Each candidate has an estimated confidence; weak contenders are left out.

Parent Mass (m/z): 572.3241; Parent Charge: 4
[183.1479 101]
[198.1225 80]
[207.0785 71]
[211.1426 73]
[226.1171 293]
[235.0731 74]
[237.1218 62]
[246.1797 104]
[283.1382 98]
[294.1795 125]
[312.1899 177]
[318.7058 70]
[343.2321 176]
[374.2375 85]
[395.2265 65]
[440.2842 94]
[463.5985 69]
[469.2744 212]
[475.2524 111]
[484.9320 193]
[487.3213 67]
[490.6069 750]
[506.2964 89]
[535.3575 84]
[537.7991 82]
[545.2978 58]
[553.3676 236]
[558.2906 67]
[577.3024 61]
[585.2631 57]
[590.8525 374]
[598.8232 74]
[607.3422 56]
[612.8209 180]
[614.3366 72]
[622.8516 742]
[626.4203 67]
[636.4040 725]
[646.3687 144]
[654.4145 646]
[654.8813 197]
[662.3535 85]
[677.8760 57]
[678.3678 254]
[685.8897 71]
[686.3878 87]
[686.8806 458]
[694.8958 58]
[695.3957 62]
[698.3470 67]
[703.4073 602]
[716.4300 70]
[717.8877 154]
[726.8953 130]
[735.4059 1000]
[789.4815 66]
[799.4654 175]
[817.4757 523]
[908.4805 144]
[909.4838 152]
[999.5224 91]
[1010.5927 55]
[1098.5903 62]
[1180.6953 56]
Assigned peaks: 246.1797 = y2 +VK, 374.2375 = y4 +GA, 487.3213 = y5 +I, 537.7991 = y10^2+, 622.8516 = y12^2+ +GL, 686.8806 = y13^2+ +Q, 735.4059 = y14^2+ +P, 490.6069 = y14^3+, 343.2321 = b3 +KLT, 440.2842 = b4 +P, 553.3676 = b5 +I, 654.4145 = b6 +T, 817.4757 = b7 +Y, 614.3366 = y12-17^2+, 677.8760 = y13-18^2+, 678.3678 = y13-17^2+, 726.8953 = y14-17^2+, 535.3575 = b5-18, 636.4040 = b6-18, 318.7058 = b6-18^2+, 799.4654 = b7-18, 626.4203 = a6, 789.4815 = a7, 183.1479 = internal PI-28, 198.1225 = internal PQ-28, 211.1426 = internal PI, 226.1171 = internal PQ, 283.1382 = internal PQG, 294.1795 = internal LTP-18, 312.1899 = internal LTP, 475.2524 = internal PITY
Proposed sequence: KLTPITYPQGLAMAK[+57.0215]EIGAVK
Probability: 40%
Runners-up: KLTPITYPQGLAM[+57.0215]AKEIGAVK (confidence 25%); KLTPITYPQGLAMAKE[+57.0215]IGAVK (confidence 5%)
Same sequence; the site is what is uncertain.

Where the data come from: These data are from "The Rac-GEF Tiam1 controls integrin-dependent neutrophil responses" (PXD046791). Organism: Mus musculus. Digestion was done with trypsin. Which instrument and fragmentation? Orbitrap Fusion Lumos and HCD.